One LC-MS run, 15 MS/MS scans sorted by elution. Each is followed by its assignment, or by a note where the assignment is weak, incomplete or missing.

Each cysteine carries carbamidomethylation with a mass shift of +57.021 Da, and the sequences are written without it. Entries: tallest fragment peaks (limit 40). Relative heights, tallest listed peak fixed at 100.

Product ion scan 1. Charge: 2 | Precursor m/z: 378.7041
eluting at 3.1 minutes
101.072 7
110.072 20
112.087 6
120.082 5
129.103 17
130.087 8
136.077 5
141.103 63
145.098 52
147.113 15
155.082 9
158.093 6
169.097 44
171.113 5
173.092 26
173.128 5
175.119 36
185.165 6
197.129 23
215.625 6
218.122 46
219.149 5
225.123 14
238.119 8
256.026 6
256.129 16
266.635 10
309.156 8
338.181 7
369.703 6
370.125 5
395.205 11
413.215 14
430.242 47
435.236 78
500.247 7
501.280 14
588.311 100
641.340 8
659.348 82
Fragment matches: {"588.31": "y6", "659.35": "y7", "141.10": "a2", "430.24": "y4", "169.10": "b2", "175.12": "y1", "256.13": "b3", "501.28": "y5", "413.22": "y4-NH3", "641.34": "y7-H2O", "309.16": "b4-H2O", "238.12": "b3-H2O", "158.09": "y1-NH3", "369.70": "prec-H2O^2", "112.09": "Imm-R-NH3", "215.63": "y4^2"}
Putative IDs:
#1 PASAPASR, 0.99

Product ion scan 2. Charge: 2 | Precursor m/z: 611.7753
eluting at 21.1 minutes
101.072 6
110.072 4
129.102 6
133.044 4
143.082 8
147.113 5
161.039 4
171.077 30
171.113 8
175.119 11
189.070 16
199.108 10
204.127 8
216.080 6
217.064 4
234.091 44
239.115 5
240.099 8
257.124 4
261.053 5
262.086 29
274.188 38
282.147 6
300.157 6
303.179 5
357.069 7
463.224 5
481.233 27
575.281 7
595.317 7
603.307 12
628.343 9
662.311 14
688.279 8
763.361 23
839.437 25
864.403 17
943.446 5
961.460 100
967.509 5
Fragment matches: {"961.46": "y9", "234.09": "a2", "274.19": "y2", "262.09": "b2", "481.23": "y9^2", "763.36": "y7", "864.40": "y8", "662.31": "y6", "175.12": "y1", "199.11": "TP internal", "171.11": "TP-CO internal", "575.28": "y5", "300.16": "TPT internal", "282.15": "TPT-H2O internal", "943.45": "y9-H2O", "133.04": "a1"}
Putative IDs:
#1 CTPTTSGEDVR, 0.99

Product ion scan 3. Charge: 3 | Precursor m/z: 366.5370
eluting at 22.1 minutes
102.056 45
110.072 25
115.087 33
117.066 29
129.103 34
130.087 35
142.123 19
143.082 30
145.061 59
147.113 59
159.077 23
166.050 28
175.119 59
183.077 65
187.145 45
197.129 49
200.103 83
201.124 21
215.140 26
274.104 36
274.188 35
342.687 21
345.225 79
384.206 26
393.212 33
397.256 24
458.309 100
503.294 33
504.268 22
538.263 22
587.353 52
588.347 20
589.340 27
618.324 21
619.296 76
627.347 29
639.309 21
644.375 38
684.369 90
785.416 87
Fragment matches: {"684.37": "y6", "785.42": "y7", "200.10": "b2", "183.08": "b2-NH3", "147.11": "y1", "102.06": "Imm-E", "130.09": "y1-NH3", "129.10": "y1-H2O", "393.21": "y7^2", "627.35": "y5", "384.21": "y7-H2O^2", "110.07": "Imm-H", "397.26": "y3", "342.69": "y6^2"}
Putative IDs:
#1 AQITGTEHLK, 0.99

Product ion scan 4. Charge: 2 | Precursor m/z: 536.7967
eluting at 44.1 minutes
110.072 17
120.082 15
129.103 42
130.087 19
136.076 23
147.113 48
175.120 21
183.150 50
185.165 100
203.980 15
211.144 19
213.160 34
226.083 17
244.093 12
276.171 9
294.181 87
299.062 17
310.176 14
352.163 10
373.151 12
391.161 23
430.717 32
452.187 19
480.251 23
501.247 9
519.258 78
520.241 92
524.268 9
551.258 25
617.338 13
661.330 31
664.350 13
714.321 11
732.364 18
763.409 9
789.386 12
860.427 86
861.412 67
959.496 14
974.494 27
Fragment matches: {"185.17": "a2", "860.43": "y7", "147.11": "y1", "129.10": "y1-H2O", "213.16": "b2", "430.72": "y7^2", "661.33": "y5", "136.08": "Imm-Y", "480.25": "y8^2", "452.19": "AQHD internal", "130.09": "y1-NH3", "110.07": "Imm-H", "959.50": "y8", "310.18": "y2", "789.39": "y6", "352.16": "HDV internal", "524.27": "y4", "763.41": "b7"}
Putative IDs:
#1 LVAQHDVYK, 0.90

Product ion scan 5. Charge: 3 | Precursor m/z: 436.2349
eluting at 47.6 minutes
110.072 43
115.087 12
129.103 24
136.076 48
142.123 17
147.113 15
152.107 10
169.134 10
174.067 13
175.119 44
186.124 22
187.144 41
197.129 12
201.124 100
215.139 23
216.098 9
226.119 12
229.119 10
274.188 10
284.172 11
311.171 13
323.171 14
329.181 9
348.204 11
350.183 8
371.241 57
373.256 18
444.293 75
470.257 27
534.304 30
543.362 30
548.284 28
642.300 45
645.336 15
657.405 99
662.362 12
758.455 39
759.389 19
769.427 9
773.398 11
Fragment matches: {"371.24": "y3", "136.08": "Imm-Y", "175.12": "y1", "110.07": "Imm-H", "534.30": "y4", "548.28": "b5", "186.12": "y3^2", "645.34": "b6", "323.17": "b6^2", "662.36": "y5", "773.40": "b7", "348.20": "b3", "274.19": "y2"}
Putative IDs:
#1 PIHAEPQYPVR, 0.99

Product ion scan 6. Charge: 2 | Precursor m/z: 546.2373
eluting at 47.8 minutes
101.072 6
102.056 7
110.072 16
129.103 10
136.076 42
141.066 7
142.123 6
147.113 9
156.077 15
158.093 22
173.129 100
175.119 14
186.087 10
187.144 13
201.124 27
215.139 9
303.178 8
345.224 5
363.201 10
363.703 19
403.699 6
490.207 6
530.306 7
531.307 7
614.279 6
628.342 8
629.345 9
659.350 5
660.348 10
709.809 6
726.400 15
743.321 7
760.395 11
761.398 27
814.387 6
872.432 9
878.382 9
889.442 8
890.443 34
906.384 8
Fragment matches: {"136.08": "Imm-Y", "158.09": "a2", "110.07": "Imm-H", "156.08": "y1", "186.09": "b2", "906.38": "y7", "743.32": "y6", "102.06": "Imm-E", "614.28": "y5"}
Putative IDs:
#1 NAYEESLEH, 0.80

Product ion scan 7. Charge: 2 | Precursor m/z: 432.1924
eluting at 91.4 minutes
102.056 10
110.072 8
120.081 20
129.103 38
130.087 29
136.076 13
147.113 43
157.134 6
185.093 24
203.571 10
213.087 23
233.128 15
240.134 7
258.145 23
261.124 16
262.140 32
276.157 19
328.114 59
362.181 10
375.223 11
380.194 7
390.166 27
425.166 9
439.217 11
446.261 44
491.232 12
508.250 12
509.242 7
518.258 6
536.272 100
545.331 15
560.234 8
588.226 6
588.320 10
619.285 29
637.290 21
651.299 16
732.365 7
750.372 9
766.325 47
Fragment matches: {"536.27": "y4", "328.11": "b3", "766.33": "y6", "147.11": "y1", "129.10": "y1-H2O", "130.09": "y1-NH3", "390.17": "PYE internal", "185.09": "a2", "213.09": "b2", "258.15": "y2-H2O", "276.16": "y2", "261.12": "PY internal", "651.30": "y5", "233.13": "PY-CO internal", "136.08": "Imm-Y", "439.22": "y3", "102.06": "Imm-E", "425.17": "b4", "560.23": "a5", "518.26": "y4-H2O", "588.23": "b5"}
Putative IDs:
#1 PDDPYEK, 0.99

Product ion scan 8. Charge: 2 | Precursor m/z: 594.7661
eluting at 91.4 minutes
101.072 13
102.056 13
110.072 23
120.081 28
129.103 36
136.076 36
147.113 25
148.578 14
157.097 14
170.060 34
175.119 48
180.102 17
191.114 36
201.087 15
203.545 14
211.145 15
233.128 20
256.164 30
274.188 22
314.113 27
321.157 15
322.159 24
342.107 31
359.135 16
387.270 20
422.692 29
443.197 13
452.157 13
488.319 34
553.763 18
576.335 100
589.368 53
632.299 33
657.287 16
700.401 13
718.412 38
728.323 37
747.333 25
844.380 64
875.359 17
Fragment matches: {"728.32": "y5", "136.08": "Imm-Y", "129.10": "y1-H2O", "147.11": "y1", "875.36": "y6", "657.29": "y4", "201.09": "b2", "102.06": "a1", "443.20": "b4-H2O"}
Putative IDs:
#1 EALM[+15.9949]AYW[+31.9898]EK, 0.70

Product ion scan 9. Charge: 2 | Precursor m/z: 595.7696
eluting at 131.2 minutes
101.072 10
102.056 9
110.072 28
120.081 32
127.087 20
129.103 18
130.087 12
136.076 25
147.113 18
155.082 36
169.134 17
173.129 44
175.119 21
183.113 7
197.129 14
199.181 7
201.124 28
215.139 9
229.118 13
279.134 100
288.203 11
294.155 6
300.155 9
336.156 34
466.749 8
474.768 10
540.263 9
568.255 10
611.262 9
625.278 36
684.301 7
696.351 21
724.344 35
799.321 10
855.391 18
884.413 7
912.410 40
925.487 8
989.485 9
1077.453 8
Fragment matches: {"279.13": "y2", "912.41": "b9", "155.08": "GP internal", "625.28": "b6", "724.34": "b7", "336.16": "y3", "201.12": "a2", "110.07": "Imm-H", "136.08": "Imm-Y", "696.35": "a7", "127.09": "GP-CO internal", "855.39": "b8", "229.12": "b2", "568.26": "b5", "300.16": "b3", "540.26": "a5", "1077.45": "y10", "884.41": "a9", "294.16": "HGV internal"}
Putative IDs:
#1 IDAMHGVMGPY, 0.99

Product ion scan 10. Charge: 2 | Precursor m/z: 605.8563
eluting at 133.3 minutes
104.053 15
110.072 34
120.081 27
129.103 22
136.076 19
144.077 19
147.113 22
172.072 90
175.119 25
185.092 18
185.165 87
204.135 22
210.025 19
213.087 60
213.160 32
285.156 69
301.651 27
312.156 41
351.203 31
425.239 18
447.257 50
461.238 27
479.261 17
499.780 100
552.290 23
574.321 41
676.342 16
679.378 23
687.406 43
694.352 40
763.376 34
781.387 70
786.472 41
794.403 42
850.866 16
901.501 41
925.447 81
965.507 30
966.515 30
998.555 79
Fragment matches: {"499.78": "y9^2", "185.17": "a2", "998.56": "y9", "687.41": "y6", "312.16": "VPN[+0.9840] internal", "786.47": "y7", "901.50": "y8", "574.32": "y5", "213.16": "b2", "461.24": "y4", "204.14": "y2", "147.11": "y1", "129.10": "y1-H2O", "425.24": "b4"}
Putative IDs:
#1 IVPN[+0.9840]VLLEQGK, 0.99

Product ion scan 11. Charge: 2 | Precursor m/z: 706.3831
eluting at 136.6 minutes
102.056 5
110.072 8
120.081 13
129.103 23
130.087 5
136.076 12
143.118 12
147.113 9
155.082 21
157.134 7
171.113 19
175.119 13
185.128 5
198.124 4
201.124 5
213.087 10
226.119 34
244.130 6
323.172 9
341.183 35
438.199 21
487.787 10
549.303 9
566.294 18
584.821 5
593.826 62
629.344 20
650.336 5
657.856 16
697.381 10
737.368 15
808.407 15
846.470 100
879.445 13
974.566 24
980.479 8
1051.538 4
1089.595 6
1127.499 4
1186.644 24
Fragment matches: {"846.47": "y8", "593.83": "y11^2", "341.18": "PDK internal", "226.12": "b3", "974.57": "y9", "1186.64": "y11", "155.08": "b2", "438.20": "b5", "629.34": "y12^2", "566.29": "b6", "657.86": "y13^2", "175.12": "y1", "697.38": "prec-H2O^2", "213.09": "PD internal", "487.79": "y9^2", "549.30": "y5", "323.17": "b4", "244.13": "DK internal", "1089.60": "y10", "201.12": "TV internal", "584.82": "y11-H2O^2", "198.12": "a3"}
Putative IDs:
#1 PGAPDKPTVSSVTR, 0.99

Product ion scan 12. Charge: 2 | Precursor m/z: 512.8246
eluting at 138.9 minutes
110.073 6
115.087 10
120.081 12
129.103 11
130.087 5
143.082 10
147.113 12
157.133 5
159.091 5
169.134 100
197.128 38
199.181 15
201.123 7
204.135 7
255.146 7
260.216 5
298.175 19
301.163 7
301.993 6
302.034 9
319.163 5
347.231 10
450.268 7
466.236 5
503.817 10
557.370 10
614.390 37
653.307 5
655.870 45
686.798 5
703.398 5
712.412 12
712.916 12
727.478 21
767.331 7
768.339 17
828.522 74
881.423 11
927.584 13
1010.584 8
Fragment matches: {"169.13": "a2", "828.52": "y8", "197.13": "b2", "614.39": "y6", "727.48": "y7", "298.18": "b3", "927.58": "y9", "147.11": "y1", "129.10": "y1-H2O", "347.23": "y3", "503.82": "prec-H2O^2", "557.37": "y5", "201.12": "VT internal", "450.27": "b5-H2O", "130.09": "y1-NH3"}
Putative IDs:
#1 PVTIGPITVK, 0.99

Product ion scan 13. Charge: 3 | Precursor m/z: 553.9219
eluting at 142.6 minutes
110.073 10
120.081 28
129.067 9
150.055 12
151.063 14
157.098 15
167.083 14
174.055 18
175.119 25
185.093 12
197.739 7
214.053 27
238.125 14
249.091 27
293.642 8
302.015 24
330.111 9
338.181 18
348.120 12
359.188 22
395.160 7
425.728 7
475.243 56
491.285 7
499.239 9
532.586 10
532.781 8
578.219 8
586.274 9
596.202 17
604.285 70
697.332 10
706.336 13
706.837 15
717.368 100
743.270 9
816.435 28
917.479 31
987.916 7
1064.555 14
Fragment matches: {"717.37": "y5", "604.29": "y4", "475.24": "y3", "917.48": "y7", "816.44": "y6", "120.08": "Imm-F", "249.09": "b2", "175.12": "y1", "359.19": "y5^2", "338.18": "y2", "596.20": "b4", "706.84": "y10^2 M+1", "238.13": "y3^2", "1064.56": "y8", "706.34": "y10^2", "185.09": "b2-CH4SO", "348.12": "EW[+31.9898] internal", "532.59": "prec-CH4SO^3", "697.33": "y10-H2O^2", "110.07": "Imm-H", "586.27": "y4-H2O", "330.11": "EW[+31.9898]-H2O internal", "743.27": "b5", "532.78": "y8^2", "293.64": "y4-H2O^2"}
Putative IDs:
#1 TM[+15.9949]EW[+31.9898]FTVLEHYR, 0.90

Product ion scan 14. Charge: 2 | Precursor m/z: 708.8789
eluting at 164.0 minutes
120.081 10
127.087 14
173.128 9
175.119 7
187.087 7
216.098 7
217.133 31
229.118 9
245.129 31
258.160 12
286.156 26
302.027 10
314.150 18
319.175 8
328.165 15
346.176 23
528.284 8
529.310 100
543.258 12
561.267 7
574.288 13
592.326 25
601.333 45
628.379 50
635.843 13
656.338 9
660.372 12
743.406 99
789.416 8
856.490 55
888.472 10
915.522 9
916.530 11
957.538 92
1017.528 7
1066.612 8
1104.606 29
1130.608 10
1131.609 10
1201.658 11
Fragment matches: {"529.31": "y5", "743.41": "y7", "957.54": "y9", "856.49": "y8", "628.38": "y6", "601.33": "y11^2", "217.13": "PF-CO internal", "245.13": "PF internal", "1104.61": "y10", "592.33": "y11-H2O^2", "346.18": "PFT internal", "328.17": "PFT-H2O internal", "635.84": "y12-H2O^2", "574.29": "PFTID internal", "543.26": "b6-H2O", "1201.66": "y11", "120.08": "Imm-F", "656.34": "b7-H2O", "229.12": "ID internal", "319.18": "y3", "175.12": "y1", "561.27": "b6", "216.10": "b3"}
Putative IDs:
#1 AGSPFTIDVPISGR, 0.99

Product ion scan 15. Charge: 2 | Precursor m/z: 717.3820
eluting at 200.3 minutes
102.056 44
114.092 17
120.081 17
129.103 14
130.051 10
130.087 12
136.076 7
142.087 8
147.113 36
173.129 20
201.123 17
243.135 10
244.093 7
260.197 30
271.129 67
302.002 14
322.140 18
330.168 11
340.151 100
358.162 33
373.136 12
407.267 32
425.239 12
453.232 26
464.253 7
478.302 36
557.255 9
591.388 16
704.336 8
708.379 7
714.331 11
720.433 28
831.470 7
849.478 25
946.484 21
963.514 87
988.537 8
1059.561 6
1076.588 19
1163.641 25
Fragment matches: {"340.15": "b3-H2O", "963.51": "y8", "271.13": "b2", "102.06": "Imm-E", "478.30": "y4", "147.11": "y1", "358.16": "b3", "407.27": "y3", "260.20": "y2", "720.43": "y6", "453.23": "b4-H2O", "1163.64": "y10", "849.48": "y7", "946.48": "y8-NH3", "173.13": "SL-CO internal", "1076.59": "y9", "114.09": "a1", "120.08": "Imm-F", "201.12": "SL internal", "591.39": "y5", "129.10": "y1-H2O", "373.14": "NEE internal", "130.09": "y1-NH3", "425.24": "y7^2", "330.17": "a3", "714.33": "b6", "243.14": "a2", "142.09": "b1", "831.47": "y7-H2O", "708.38": "prec-H2O^2", "244.09": "NE internal", "1059.56": "y9-NH3"}
Putative IDs:
#1 [+27.9949]-IESLNEEIAFLK, 0.90

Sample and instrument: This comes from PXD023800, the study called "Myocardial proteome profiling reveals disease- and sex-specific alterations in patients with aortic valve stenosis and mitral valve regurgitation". The sample was prepared from Homo sapiens. Cleaved with trypsin. Which fragmentation method? HCD.